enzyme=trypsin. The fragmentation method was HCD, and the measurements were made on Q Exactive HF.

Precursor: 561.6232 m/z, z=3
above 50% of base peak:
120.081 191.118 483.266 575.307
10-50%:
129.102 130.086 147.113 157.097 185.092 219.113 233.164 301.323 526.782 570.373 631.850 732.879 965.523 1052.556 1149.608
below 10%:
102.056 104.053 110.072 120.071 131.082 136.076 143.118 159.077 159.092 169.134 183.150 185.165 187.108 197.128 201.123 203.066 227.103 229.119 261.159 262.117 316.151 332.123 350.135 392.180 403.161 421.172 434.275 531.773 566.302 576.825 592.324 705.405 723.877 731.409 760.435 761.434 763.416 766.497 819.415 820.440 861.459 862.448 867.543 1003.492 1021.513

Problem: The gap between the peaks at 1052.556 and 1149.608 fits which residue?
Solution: The step is 97.052; proline (P) has residue mass 97.053 and matches it.

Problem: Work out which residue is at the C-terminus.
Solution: Lysine (K).

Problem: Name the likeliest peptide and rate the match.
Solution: {"AFSDIPSPYLRGTMK": 0.99}

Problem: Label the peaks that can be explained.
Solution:
ion	m/z
y(1)	147.113
y(5)	592.324
y(6)	705.405
y(8)	965.523
y(8)(2+)	483.266
y(9)	1052.556
y(9)(2+)	526.782
y(10)	1149.608
y(10)(2+)	575.307
y(11)(2+)	631.850
y(13)(2+)	732.879
b(2)	219.113
b(4)	421.172
y(1)-H2O	129.102
y(1)-NH3	130.086
y(10)-H2O(2+)	566.302
y(13)-H2O(2+)	723.877
b(4)-H2O	403.161
a(2)	191.118
int(GT-CO)	131.082
int(PS-CO)	157.097
int(GT)	159.077
int(PS)	185.092
int(DI-CO)	201.123
int(SD)	203.066
int(DI)	229.119
int(SDI)	316.151
int(FSD-H2O)	332.123
int(FSD)	350.135
M immonium	104.053
F immonium	120.081
Y immonium	136.076

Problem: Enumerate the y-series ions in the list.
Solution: y1, y5, y6, y8, y9, y10, y11 and y13.